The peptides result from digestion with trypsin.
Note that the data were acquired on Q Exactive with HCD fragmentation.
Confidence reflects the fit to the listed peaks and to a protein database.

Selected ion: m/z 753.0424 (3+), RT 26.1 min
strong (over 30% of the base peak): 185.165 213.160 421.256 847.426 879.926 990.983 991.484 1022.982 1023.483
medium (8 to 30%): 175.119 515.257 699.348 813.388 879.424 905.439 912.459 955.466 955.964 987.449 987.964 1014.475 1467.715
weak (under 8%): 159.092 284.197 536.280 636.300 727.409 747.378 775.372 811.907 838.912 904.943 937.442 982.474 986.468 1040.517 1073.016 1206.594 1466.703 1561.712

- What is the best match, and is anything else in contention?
  LVATDARPYPNM(ox)VNYDFVR
How sure: 99%
Also possible: none found

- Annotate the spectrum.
  a(2) 185.165, y(17)-CH4SO 2+ iso1 991.484, y(17) 2+ iso1 1023.483, y(17)-CH4SO 2+ 990.983, b(2) 213.160, y(17) 2+ 1022.982, y(14)-CH4SO 2+ 847.426, y(3) 421.256, y(14) 2+ iso1 879.926, y(14) 2+ 879.424, y(6) 813.388, y(1) 175.119, y(7) 912.459, y(5) 699.348, y(17)-NH3 2+ 1014.475, y(12)-CH4SO iso1 1467.715, y(12)-CH4SO 1466.703, b(3) 284.197, y(10)-CH4SO 1206.594, y(4) 536.280, b(7) 727.409